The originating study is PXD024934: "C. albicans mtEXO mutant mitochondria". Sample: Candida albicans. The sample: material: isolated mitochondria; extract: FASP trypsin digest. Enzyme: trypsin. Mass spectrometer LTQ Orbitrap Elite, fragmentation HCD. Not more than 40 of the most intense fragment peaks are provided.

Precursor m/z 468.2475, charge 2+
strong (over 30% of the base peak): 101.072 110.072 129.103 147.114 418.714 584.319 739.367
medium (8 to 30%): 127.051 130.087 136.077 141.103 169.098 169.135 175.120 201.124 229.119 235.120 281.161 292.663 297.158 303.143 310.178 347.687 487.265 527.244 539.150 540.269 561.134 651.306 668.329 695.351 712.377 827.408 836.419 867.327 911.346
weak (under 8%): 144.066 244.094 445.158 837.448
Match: VPAQTEYK (almost certain)
PTMs: none
Calculated mass: 934.4760 Da
Mass error: +4.8 ppm
Share of listed intensity explained: 44%
Neutral mass: 934.480 Da
Order taken from the database: T5-E6
Fragment matches: 101.07: imm(Q) | 129.10: y1-H2O | 130.09: y1-NH3 | 136.08: imm(Y) | 147.11: y1 | 169.14: a2 | 297.16: internal-PAQ | 310.18: y2 | 418.71: y7++ | 540.27: y4 | 651.31: y5-NH3 | 668.33: y5 | 739.37: y6 | 836.42: y7